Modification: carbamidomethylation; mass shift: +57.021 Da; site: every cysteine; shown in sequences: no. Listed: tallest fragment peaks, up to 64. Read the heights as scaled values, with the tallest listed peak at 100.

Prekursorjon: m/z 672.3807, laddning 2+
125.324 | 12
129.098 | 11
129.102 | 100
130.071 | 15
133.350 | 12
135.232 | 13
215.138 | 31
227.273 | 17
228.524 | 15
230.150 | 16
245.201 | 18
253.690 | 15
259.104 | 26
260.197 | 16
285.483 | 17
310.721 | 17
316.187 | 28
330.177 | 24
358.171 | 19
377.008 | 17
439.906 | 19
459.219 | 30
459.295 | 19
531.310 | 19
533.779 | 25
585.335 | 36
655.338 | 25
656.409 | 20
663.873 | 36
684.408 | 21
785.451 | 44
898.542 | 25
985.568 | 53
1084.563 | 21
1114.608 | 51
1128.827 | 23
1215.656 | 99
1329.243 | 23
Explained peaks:
  260.197 y2+ +LK
  585.335 y5+ +STH
  684.408 y6+ +V
  785.451 y7+ +T
  898.542 y8+ +L
  985.568 y9+ +S
  1114.608 y10+ +E
  1215.656 y11+ +T
  230.150 b2+ +KT
  1084.563 b10+
  129.102 y1-H2O+
  533.779 b10-H2O++
  663.873 p-NH3++
  215.138 int LT
Best hit: KTESLTVSTHLK (0.99)
Modified residues: none; Chemical formula: C58H102N16O20; Theoretical neutral mass: 1342.7456 Da; Precursor mass error: +0.9 ppm; Cleavages seen: 8 of 11; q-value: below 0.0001; Source protein: YD repeat protein (Fjoh_0606, A5FMC0); Protein positions: 2880-2891; Residues the ladder does not order: S8-H10, L11-K12

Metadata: The sample derives from Flavobacterium johnsoniae UW101. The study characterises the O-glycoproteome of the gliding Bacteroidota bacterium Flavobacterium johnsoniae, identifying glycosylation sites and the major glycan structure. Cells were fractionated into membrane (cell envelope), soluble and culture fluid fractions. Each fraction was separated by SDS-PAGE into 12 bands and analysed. Conditions of this sample: strain: UW101; extract: SDS-PAGE gel bands, trypsin digest. The peptides result from digestion with trypsin. Note that the instrument was Orbitrap Fusion Lumos.